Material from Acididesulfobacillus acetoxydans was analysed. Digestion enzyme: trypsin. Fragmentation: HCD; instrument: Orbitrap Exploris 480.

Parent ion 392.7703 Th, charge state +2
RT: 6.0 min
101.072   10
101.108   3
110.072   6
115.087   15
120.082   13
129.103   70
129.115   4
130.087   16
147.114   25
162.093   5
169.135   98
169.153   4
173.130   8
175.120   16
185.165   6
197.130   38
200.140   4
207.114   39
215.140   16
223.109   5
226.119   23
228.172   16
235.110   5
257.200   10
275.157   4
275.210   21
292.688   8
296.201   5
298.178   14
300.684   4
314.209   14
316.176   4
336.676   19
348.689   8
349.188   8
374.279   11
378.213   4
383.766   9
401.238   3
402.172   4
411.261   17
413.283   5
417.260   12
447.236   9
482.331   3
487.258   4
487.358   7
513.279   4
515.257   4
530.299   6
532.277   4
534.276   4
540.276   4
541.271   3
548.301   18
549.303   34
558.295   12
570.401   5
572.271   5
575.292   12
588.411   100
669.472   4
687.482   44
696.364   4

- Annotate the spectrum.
  147.114 = y1 +K, 487.358 = y4 +KVL, 588.411 = y5 +T, 687.482 = y6 +V, 197.130 = b2 +PV, 298.178 = b3 +T, 129.103 = y1-H2O, 130.087 = y1-NH3, 570.401 = y5-H2O, 669.472 = y6-H2O, 169.135 = a2, 383.766 = p-H2O++, 101.108 = immonium K

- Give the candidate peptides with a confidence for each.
    PVTKVLK: 0.85
  other: 0.15